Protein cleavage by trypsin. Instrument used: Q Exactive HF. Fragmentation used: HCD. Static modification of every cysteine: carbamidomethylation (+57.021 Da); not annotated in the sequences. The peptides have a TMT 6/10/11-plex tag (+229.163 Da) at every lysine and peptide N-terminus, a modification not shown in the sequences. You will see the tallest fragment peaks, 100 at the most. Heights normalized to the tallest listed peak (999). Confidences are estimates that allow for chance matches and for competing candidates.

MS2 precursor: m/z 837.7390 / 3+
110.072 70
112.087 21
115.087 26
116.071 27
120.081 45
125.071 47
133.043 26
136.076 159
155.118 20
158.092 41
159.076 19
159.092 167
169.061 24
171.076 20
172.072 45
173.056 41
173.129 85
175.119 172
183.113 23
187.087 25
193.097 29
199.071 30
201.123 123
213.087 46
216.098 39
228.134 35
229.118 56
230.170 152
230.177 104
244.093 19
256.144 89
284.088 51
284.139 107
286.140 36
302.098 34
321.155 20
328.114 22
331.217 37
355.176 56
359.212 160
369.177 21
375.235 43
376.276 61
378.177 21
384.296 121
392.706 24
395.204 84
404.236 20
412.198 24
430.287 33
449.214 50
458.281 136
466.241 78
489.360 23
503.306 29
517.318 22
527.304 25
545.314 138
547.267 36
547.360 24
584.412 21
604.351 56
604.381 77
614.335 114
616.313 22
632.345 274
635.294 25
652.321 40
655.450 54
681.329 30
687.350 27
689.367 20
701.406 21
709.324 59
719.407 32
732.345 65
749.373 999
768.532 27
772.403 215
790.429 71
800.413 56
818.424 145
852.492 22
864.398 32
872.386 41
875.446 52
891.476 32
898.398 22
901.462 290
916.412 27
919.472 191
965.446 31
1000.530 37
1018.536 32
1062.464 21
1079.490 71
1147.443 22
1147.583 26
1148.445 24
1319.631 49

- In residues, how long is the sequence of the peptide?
  Residue count: 20.

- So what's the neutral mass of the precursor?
  2510.195 Da, where the mass equals 3 times (m/z − 1.00728).

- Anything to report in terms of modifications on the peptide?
  Nope.

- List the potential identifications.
    EVSSWTVEGDINTDPWAGYR - confident, 99%

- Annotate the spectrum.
  immonium R-NH3 112.087
immonium Y 136.076
y1-NH3 158.092
immonium W 159.092
int GD 173.056
int TV-CO 173.129
y1 175.119
int TV-H2O 183.113
int TV 201.123
int DP 213.087
int NT 216.098
int IN 228.134
int VE 229.118
intact tag 230.170
int PW-CO 256.144
int EGD-H2O 284.088
int PW 284.139
int VEG 286.140
int EGD 302.098
y2-NH3 321.155
a1 331.217
int PWA 355.176
b1 359.212
y3-NH3 378.177
y3 395.204
int PWAG 412.198
a2 430.287
y4-NH3 449.214
b2 458.281
y4 466.241
a3 517.318
b3-H2O 527.304
b3 545.314
a4 604.351
b4-H2O 614.335
b4 632.345
y5-NH3 635.294
y5 652.321
y6-NH3 732.345
y6 749.373
a5 790.429
b5-H2O 800.413
b5 818.424
y7 864.398
a6 891.476
b6-H2O 901.462
b6 919.472
y8 965.446
b7-H2O 1000.530
b7 1018.536
y9-NH3 1062.464
y9 1079.490
b8 1147.583
b10 1319.631

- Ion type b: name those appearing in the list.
  b1, b2, b3, b4, b5, b6, b7, b8 and b10.

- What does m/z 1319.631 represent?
  The ion b10 gives the peak at m/z 1319.631; it corresponds to the first 10 residues (EVSSWTVEGD), charge 1+.